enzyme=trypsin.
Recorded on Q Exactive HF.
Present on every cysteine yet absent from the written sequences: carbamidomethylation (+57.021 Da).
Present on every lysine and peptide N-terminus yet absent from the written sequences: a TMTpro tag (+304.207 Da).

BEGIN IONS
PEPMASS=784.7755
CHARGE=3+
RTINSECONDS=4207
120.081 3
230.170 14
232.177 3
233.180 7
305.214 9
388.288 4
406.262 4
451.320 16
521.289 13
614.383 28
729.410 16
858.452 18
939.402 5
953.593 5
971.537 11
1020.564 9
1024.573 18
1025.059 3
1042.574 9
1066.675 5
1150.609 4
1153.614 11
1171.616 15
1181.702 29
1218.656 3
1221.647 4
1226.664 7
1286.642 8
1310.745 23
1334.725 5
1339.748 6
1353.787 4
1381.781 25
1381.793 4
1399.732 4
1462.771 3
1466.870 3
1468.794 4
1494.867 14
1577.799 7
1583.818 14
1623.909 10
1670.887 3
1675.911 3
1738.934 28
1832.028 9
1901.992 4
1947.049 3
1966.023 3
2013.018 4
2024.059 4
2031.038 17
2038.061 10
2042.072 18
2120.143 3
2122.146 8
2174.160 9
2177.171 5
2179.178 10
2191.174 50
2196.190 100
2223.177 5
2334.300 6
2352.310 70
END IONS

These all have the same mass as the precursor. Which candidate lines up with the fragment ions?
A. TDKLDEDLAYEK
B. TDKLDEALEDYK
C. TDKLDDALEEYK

B, peptide TDKLDEALEDYK. A count of matched b and y ions gives 14 for A, 22 for B and 14 for C.

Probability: 0.99
Explained peaks: 2352.31 (precursor); 1181.70 (b5); 1738.93 (b10); 614.38 (y2); 1381.78 (b7); 1310.75 (b6); 858.45 (y4); 451.32 (y1); 729.41 (y3); 1171.62 (y7); 1494.87 (b8); 521.29 (b2); 1153.61 (y7-H2O); 971.54 (y5); 1623.91 (b9); 1042.57 (y6); 1832.03 (y10); 305.21 (tag ion); 1286.64 (y8); 953.59 (b3); 1066.68 (b4); 1353.79 (a7); 1399.73 (y9); 406.26 (b1); 1901.99 (b11); 1947.05 (y11); 1466.87 (a8)